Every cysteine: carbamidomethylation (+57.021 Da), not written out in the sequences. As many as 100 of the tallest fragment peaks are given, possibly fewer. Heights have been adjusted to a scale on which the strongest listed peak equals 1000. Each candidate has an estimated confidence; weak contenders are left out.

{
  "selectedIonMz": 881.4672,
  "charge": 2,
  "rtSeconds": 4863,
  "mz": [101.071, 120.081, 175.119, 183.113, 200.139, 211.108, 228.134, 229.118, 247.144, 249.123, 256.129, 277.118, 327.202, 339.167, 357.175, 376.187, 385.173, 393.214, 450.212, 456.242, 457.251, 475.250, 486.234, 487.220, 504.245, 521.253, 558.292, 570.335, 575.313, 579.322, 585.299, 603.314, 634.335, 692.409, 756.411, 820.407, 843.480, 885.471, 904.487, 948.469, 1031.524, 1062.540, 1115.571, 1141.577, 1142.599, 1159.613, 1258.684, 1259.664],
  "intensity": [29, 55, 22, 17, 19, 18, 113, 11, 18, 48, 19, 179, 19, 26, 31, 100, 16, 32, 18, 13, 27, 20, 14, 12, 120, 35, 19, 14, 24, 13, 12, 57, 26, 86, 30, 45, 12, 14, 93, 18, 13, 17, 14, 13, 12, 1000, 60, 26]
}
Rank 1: FEVQVPGTPDIGAYIR
Posterior probability: 0.90
PTMs: none
Calculated mass: 1760.9097 Da
Mass error: +5.7 ppm
Explained intensity: 82%
Backbone bonds with an ion: 8 of 15
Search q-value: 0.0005
Observed mass: 1760.920 Da
Stretches of unproven order: F1-E2, P6-T8, P9-D10, G12-I15
What each peak is: {"101.071": "immonium Q", "120.081": "immonium F", "175.119": "y1", "200.139": "internal VQ-CO", "211.108": "internal EV-H2O", "228.134": "internal VQ", "229.118": "internal EV", "249.123": "a2", "256.129": "internal PGT", "277.118": "b2", "327.202": "internal VQV", "339.167": "internal EVQ-H2O", "357.175": "internal EVQ", "376.187": "b3", "456.242": "internal EVQV", "486.234": "b4-H2O", "487.220": "b4-NH3", "504.245": "b4", "579.322": "y5", "585.299": "b5-H2O", "603.314": "b5", "692.409": "y6", "904.487": "y8", "1159.613": "y11", "1258.684": "y12"}
Probable co-eluting peptide: VSSEFDFQWLAQM(ox)R (2+), giving y3 450.212, y4 521.253, y5 634.335, y6 820.407, y7 948.469

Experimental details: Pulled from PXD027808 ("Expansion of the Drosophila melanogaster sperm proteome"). organism=Drosophila melanogaster. Recorded for this sample: strain: w1118; material: sperm from seminal vesicles; time: 7 days old; medium: cornmeal medium. The sample was digested using trypsin. Tandem mass spectra were obtained on Q Exactive.